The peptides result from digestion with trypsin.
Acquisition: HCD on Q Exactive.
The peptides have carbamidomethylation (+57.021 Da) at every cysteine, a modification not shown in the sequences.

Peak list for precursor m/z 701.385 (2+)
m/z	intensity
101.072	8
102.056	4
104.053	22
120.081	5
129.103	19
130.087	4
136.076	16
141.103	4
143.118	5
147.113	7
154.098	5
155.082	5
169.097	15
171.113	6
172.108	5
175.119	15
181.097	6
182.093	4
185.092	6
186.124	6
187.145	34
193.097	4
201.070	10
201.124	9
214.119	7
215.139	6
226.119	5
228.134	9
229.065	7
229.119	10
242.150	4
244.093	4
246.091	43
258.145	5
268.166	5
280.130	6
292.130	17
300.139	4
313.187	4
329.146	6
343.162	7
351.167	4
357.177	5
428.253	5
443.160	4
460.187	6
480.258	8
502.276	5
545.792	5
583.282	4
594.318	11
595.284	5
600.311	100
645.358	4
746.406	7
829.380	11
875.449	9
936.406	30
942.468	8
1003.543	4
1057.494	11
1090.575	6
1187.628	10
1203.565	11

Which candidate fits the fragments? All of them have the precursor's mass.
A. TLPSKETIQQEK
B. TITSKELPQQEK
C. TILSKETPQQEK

Answer: A

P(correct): 99%
Assignments:
mz,ion
101.07,imm Q
102.06,imm E
129.10,y1-H2O
130.09,y1-NH3
147.11,y1
187.15,a2
215.14,b2
258.15,y2-H2O
502.28,y8++
545.79,y9++
594.32,y10++
645.36,y5
746.41,y6
875.45,y7
1003.54,y8
1090.58,y9
1187.63,y10